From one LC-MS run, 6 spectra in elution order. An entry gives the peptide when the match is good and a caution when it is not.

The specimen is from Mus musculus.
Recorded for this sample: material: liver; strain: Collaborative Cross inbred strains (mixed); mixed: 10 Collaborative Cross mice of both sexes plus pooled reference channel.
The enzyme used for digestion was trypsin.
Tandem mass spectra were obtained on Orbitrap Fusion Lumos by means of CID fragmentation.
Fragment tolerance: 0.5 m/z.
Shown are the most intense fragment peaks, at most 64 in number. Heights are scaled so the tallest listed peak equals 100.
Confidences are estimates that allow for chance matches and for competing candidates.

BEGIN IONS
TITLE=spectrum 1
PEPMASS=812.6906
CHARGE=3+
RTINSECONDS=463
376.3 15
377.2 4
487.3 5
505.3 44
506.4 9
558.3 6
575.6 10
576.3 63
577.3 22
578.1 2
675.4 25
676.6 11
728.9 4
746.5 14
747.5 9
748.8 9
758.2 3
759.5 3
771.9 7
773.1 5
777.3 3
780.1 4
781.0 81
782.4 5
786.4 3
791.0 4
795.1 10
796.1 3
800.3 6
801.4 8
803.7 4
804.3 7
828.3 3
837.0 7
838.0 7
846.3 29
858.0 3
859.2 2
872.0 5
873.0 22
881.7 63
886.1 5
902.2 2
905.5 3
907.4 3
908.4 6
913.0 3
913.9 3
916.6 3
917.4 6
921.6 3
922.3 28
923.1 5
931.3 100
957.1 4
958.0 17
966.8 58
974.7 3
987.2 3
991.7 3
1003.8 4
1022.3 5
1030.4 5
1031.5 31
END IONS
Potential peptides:
#1 QEHYEEEEDEEDGAAVAEK[TMT6plex] | strong, 85%
Assignments: 931.3 [b16++], 881.7 [b15++], 576.3 [y3], 966.8 [b17++], 505.3 [y2], 846.3 [b14++], 922.3 [b16-NH3++ or b16-H2O++], 675.4 [y4], 577.3 [y3 isotope], 376.3 [y1], 746.5 [y5], 676.6 [y4 isotope], 506.4 [y2 isotope], 801.4 [b13-H2O++], 487.3 [y2-H2O]

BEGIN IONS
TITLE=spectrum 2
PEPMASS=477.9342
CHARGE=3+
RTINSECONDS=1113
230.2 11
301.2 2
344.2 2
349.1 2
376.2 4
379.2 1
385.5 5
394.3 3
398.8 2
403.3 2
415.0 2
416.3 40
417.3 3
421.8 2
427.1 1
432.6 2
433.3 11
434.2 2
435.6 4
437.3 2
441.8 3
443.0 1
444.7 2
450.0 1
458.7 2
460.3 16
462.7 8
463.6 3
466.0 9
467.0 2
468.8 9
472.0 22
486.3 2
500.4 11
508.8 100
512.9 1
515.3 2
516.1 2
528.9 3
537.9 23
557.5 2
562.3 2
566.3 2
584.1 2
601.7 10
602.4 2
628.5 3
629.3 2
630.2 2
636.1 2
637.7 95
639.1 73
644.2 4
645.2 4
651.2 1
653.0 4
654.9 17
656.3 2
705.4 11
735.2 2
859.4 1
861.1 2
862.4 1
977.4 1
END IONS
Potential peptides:
#1 [TMT6plex]-ADGYVLEGK[TMT6plex] + a sodium ion in place of a proton (+21.982 Da) (site open) | strong, 90%
Assignments: 508.8 [y7++], 416.3 [b2], 500.4 [b7++], 433.3 [y2], 376.2 [y1], 528.9 [b8++], 417.3 [b2 isotope], 301.2 [b1], 434.2 [y2 isotope]

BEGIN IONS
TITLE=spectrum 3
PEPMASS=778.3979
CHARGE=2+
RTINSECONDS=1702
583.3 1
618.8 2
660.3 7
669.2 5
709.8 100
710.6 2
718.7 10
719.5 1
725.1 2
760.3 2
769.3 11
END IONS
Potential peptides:
#1 [TMT6plex]-YTPEQVAM[Oxidation]ATVT | weak, 60%
Assignments: 769.3 [precursor-H2O++]

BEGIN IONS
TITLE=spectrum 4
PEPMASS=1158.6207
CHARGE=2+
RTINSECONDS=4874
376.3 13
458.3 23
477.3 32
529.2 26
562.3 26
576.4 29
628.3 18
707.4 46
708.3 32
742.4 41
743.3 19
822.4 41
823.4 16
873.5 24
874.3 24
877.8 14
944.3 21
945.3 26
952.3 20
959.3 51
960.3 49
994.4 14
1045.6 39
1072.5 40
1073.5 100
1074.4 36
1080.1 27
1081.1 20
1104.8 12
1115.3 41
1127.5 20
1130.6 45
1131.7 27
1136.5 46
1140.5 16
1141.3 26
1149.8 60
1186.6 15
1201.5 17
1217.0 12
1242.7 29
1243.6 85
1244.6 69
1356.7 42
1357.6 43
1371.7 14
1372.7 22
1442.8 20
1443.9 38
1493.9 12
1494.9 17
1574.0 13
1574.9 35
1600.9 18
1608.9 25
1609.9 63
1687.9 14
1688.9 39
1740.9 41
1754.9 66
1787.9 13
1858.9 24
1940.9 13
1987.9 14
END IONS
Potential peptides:
#1 [TMT6plex]-VEAVNMAEGIIHDTETK[TMT6plex] with an M+1 precursor | very strong, 99%
Assignments: 1073.5 [b8], 1243.6 [b10], 1244.6 [b10 isotope], 959.3 [y6], 707.4 [y4], 1130.6 [b9], 1357.6 [b11 isotope], 1356.7 [b11], 742.4 [b5], 822.4 [y5], 1072.5 [y7], 1074.4 [b8 isotope], 477.3 [y2], 1242.7 [y9], 1131.7 [b9 isotope], 529.2 [b3], 873.5 [b6], 458.3 [b2], 944.3 [b7], 1442.8 [y11], 743.3 [b5 isotope], 628.3 [b4], 823.4 [y5 isotope], 1687.9 [y13], 1371.7 [y10], 376.3 [y1], 1493.9 [b12]

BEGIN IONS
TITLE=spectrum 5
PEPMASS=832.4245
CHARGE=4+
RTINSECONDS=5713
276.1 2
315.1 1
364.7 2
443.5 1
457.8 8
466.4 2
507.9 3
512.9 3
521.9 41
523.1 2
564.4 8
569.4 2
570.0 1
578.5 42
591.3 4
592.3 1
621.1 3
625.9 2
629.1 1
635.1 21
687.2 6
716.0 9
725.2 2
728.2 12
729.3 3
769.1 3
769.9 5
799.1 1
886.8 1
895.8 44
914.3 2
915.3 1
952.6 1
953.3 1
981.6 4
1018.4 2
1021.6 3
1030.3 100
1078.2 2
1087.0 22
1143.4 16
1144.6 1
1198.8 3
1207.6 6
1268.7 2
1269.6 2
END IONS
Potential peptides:
#1 [TMT6plex]-VFDHWQILPGDPFDNSSRPSQVVAETR | strong, 90%
Assignments: 1030.3 [y19++], 895.8 [y16++], 578.5 [b7++], 521.9 [b6++], 1087.0 [y20++], 635.1 [b8++], 1143.4 [y21++], 728.2 [b4], 716.0 [y13++], 457.8 [b5++], 1207.6 [y22++], 687.2 [y19+++], 591.3 [b3], 981.6 [y18++], 729.3 [b4 isotope], 914.3 [b5], 1268.7 [b8], 1269.6 [b8 isotope], 592.3 [b3 isotope], 915.3 [b5 isotope]

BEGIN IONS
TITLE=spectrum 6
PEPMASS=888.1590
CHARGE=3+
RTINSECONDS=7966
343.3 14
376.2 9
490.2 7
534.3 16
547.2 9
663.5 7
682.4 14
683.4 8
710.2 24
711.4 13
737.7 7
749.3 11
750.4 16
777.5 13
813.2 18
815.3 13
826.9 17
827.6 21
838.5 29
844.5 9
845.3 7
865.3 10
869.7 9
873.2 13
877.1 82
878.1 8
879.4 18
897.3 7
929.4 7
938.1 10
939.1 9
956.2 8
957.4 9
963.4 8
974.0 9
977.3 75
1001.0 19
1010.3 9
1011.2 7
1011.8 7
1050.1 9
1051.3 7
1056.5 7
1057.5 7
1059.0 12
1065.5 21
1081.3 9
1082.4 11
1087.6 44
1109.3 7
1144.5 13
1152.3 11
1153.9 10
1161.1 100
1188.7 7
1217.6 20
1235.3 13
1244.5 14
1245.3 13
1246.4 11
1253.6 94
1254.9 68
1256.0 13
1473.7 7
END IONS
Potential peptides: no reliable match